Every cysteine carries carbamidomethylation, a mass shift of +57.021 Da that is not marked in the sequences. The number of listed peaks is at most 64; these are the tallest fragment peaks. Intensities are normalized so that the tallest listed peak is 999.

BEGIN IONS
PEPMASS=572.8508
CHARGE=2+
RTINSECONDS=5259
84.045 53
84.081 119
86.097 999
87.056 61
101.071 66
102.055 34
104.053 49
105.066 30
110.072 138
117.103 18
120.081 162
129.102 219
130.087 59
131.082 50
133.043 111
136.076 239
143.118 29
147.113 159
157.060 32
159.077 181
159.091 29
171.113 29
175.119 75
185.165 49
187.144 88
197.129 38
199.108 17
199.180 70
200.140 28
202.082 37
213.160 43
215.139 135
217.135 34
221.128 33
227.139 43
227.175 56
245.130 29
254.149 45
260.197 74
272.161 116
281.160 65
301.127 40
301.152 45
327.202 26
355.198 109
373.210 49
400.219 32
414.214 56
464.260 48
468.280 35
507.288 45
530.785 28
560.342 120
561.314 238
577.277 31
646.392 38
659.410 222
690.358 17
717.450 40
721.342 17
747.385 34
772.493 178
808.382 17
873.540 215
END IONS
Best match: TGLTLVSNVIK (very high)
Mods: none
Formula: C51H93N13O16
Theoretical neutral mass: 1143.6863 Da
Intensity explained: 63%
Cleavages seen: 7 of 10
From protein: Glycerol-3-phosphate dehydrogenase [NAD(+)] (NEMVEDRAFT_v1g211642, A7SFV6)
Species: Nematostella vectensis
Order not fixed by the main ion series: T1-G2, S7-V9
Annotation:
imm(K-17)	84.081
imm(L/I)	86.097
imm(N)	87.056
y1-18	129.102
y1-17	130.087
a2	131.082
internal GL-28	143.118
y1	147.113
b2	159.077
internal GL	171.113
internal LV-28	185.165
internal LT-28	187.144
internal LT-18	197.129
internal SN	202.082
internal LV	213.160
internal LT	215.139
b3-18	254.149
y2	260.197
b3	272.161
internal VSN	301.152
internal NVI	327.202
b4-18	355.198
b4	373.210
internal VSNV	400.219
b5-18	468.280
y5	560.342
y6	659.410
y7	772.493
y8	873.540

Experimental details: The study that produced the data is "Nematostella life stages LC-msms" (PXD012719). This one is from Nematostella vectensis. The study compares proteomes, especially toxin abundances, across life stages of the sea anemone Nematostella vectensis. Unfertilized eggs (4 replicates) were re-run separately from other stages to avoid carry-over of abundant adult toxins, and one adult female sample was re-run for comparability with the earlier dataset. Protein digestion was performed with trypsin. These are HCD spectra acquired on Q Exactive.